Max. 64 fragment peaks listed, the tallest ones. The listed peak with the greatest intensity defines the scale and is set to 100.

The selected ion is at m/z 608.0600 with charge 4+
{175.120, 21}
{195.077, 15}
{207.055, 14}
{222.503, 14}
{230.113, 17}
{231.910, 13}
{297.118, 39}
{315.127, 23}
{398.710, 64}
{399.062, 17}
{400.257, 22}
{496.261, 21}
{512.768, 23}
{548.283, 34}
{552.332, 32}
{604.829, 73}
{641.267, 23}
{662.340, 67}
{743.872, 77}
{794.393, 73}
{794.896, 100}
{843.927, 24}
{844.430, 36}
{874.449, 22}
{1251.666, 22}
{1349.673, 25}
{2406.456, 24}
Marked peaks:
175.120  y1
496.261  y4
398.710  y7^2
512.768  y9^2
548.283  y10^2
604.829  y11^2
662.340  y12^2
743.872  y13^2
794.393  y14^2
843.927  y15^2
315.127  b3
297.118  b3-18
794.896  y14^2 13C
844.430  y15^2 13C
Putative peptide: EGQIQSVVTYDLALDSGRPHSR isolated at M+1
Reliability: 85%
Close rivals: something else, probability 15%
Molecular formula: C103H166N32O36 | Theoretical neutral mass: 2427.2142 Da | Intensity explained: 72% | Species: Homo sapiens | Measured neutral mass: 2428.211 Da (M+1 peak) | Order taken from the database: E1-Q3, I4-V7, L14-D15, S16-R18, P19-S21

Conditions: Organism(s): Homo sapiens. Experimental condition: material: monocyte culture supernatant (secretome); method: SDS-PAGE in-gel digest, nanoLC-MS/MS Q Exactive HCD, label-free. Digestion of the proteins employed trypsin. Fragmentation was carried out by HCD.